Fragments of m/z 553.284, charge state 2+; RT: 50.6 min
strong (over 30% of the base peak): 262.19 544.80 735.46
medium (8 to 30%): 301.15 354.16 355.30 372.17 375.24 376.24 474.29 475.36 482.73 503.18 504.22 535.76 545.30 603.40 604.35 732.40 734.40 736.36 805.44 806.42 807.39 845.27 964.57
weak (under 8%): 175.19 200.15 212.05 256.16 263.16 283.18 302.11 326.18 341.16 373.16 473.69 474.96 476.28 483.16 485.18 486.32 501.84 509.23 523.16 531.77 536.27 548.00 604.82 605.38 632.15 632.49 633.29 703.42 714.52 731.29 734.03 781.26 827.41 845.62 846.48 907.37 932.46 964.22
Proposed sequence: AAGTAMEVISR, very strong
Mods: none
Molecular formula: C45H80N14O16S
Theoretical neutral mass: 1104.5597 Da
Matched intensity: 31%
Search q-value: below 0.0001
Species: Prymnesium parvum
Neutral mass: 1104.553 Da
Peak annotations:
175.19 → y1
200.15 → b3
262.19 → y2
283.18 → b4-H2O
301.15 → b4
354.16 → b5-H2O
372.17 → b5
373.16 → b5 isotope
375.24 → y3
474.29 → y4
482.73 → y9^2
485.18 → b6-H2O
503.18 → b6
603.40 → y5
632.15 → b7
731.29 → b8
734.40 → y6
805.44 → y7

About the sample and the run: The sample was prepared from Prymnesium parvum. Digestion was done with trypsin. Instrument used: Orbitrap Fusion. Fragmentation used: CID. Fragment m/z values are accurate only to about 0.5.